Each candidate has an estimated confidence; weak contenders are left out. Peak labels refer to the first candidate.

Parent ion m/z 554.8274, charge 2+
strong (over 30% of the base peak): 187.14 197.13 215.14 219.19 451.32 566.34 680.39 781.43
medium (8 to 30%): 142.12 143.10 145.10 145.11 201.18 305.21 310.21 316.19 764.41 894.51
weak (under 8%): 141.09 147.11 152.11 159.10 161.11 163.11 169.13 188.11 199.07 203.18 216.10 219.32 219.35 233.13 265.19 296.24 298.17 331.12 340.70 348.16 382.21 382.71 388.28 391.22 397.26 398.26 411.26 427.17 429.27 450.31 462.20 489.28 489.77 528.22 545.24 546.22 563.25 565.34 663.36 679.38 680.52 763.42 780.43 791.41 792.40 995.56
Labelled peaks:
451.32  y1 +K(itraq8)
566.34  y2 +D
680.39  y3 +N
781.43  y4 +T
391.22  y4^2
894.51  y5 +I
995.56  y6 +T
215.14  b2 +IT
429.27  b4 +IT
663.36  y3-NH3
763.42  y4-H2O
764.41  y4-NH3
382.21  y4-H2O^2
382.71  y4-NH3^2
489.28  y6-H2O^2
489.77  y6-NH3^2
197.13  b2-H2O
310.21  b3-H2O
411.26  b4-H2O
187.14  a2
216.10  int. TN
298.17  int. TIT-H2O
316.19  int. TIT
331.12  int. TND
305.21  intact tag
Suggested sequence: ITITNDK(itraq8) [very strong]
Elemental formula: C41[13C]7H85N12[15N]O16
Calculated mass: 1107.6442 Da
Precursor mass error: -3.6 ppm
Precursor neutral mass: 1107.640 Da
Residues the ladder does not order: none

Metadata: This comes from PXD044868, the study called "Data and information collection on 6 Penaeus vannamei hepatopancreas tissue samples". The analysed material came from Penaeus vannamei. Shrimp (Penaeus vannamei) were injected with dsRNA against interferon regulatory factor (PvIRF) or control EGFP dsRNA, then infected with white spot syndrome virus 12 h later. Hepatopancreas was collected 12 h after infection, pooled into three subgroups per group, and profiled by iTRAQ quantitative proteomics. Experimental condition: material: hepatopancreas; treatment: white spot syndrome virus infection; time: 12 h post infection. Proteins were cut into peptides with trypsin. These spectra were measured on Q Exactive HF.